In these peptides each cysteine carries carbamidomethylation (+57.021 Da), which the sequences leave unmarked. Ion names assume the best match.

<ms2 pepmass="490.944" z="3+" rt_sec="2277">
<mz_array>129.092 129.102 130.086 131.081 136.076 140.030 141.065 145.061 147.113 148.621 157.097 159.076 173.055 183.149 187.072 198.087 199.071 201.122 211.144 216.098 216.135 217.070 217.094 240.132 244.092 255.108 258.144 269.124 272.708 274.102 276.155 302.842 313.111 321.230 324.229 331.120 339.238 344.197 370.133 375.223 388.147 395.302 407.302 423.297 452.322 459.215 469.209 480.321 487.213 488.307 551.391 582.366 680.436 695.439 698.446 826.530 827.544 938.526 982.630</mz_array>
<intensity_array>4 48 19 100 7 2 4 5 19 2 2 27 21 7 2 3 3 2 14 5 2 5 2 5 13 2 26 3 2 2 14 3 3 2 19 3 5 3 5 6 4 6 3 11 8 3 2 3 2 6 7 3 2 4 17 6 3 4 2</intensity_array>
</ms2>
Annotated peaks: 147.11 [y1 +K], 276.16 [y2 +E], 375.22 [y3 +V], 488.31 [y4 +L], 698.45 [y6 +PL], 826.53 [y7 +K], 982.63 [y9 +GV], 159.08 [b2 +SA], 274.10 [b3 +D], 331.12 [b4 +G], 129.10 [y1-H2O], 130.09 [y1-NH3], 258.14 [y2-H2O], 680.44 [y6-H2O], 141.07 [b2-H2O], 313.11 [b4-H2O], 131.08 [a2], 145.06 [SG internal], 157.10 [GV internal], 173.06 [DG internal], 183.15 [PL-CO internal], 187.07 [AD internal], 198.09 [GAS-H2O internal], 211.14 [PL internal], 216.10 [GAS internal], 244.09 [ADG internal], 324.23 [PLL internal], 339.24 [KPL internal], 423.30 [PLLV internal], 452.32 [KPLL internal]
Likeliest peptide: SADGASGVKPLLVEK
Reliability: firm
Formula: C64H111N17O22
Theoretical neutral mass: 1469.8090 Da
Matched intensity: 81%
Backbone bonds with an ion: 10 of 14
Protein match: Ice nucleation protein (PROFUN_00189, A0A2P6P0Y4)
Position in protein: 220-234
Observed mass: 1469.810 Da

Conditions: Digestion was done with trypsin. Measurements were performed with Q Exactive HF as the instrument.